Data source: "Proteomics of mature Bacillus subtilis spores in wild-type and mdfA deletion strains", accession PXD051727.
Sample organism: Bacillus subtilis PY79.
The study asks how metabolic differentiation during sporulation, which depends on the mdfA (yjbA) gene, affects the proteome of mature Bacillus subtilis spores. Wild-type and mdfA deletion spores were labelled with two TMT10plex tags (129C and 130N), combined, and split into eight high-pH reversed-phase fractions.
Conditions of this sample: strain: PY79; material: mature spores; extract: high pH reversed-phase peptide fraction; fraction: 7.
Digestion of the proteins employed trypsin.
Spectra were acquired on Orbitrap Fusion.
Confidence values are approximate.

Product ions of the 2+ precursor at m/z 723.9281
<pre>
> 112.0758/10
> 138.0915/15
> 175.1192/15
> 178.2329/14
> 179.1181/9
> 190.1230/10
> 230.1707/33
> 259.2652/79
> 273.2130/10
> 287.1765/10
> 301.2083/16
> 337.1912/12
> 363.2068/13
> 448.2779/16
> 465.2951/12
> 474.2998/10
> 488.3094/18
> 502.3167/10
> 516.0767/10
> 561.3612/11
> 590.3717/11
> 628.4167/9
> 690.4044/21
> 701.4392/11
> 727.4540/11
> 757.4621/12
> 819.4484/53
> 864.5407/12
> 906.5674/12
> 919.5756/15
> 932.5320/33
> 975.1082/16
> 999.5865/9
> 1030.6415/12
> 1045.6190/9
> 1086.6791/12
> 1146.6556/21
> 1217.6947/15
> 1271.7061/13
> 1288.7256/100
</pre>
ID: (+229.16)-AFLEELLNIR
How sure: 0.99
Modified residues: a TMT 6/10/11-plex tag on the N-terminus
Molecular formula: C64[13C]4H112N15[15N]O18
Theoretical neutral mass: 1445.8445 Da
Intensity explained: 36%
Bond coverage: 8 of 9
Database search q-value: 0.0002
Protein: 3-dehydroquinate synthase (aroB, A3F3H1)
Residues: 195-204
Species: Bacillus subtilis
Precursor neutral mass: 1445.842 Da
Order not fixed by the main ion series: N8-I9
Annotation:
<pre>
> 112.0758/10 "?"
> 138.0915/15 "?"
> 175.1192/15 "y1+"
> 178.2329/14 "?"
> 179.1181/9 "?"
> 190.1230/10 "?"
> 230.1707/33 "intact tag"
> 259.2652/79 "?"
> 273.2130/10 "a1+"
> 287.1765/10 "?"
> 301.2083/16 "b1+"
> 337.1912/12 "?"
> 363.2068/13 "?"
> 448.2779/16 "b2+"
> 465.2951/12 "?"
> 474.2998/10 "?"
> 488.3094/18 "?"
> 502.3167/10 "?"
> 516.0767/10 "?"
> 561.3612/11 "b3+"
> 590.3717/11 "?"
> 628.4167/9 "y5+"
> 690.4044/21 "b4+"
> 701.4392/11 "?"
> 727.4540/11 "?"
> 757.4621/12 "y6+"
> 819.4484/53 "b5+"
> 864.5407/12 "?"
> 906.5674/12 "?"
> 919.5756/15 "?"
> 932.5320/33 "b6+"
> 975.1082/16 "?"
> 999.5865/9 "y8+"
> 1030.6415/12 "?"
> 1045.6190/9 "b7+"
> 1086.6791/12 "?"
> 1146.6556/21 "y9+"
> 1217.6947/15 "?"
> 1271.7061/13 "?"
> 1288.7256/100 "?"
</pre>